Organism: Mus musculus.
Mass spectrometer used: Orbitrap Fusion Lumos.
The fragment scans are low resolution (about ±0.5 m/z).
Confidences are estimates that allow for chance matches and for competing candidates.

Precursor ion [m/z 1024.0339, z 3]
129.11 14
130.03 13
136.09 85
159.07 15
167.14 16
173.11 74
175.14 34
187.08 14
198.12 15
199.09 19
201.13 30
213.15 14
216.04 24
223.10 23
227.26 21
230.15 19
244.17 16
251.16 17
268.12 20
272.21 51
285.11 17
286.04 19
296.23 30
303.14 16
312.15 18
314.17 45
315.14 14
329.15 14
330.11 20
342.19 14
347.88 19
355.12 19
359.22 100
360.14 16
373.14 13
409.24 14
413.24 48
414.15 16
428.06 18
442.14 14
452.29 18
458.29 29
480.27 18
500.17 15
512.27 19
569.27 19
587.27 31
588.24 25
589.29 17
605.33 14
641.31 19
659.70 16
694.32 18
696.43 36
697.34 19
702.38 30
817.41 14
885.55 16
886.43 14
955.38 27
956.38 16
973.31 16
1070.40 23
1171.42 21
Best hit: unidentified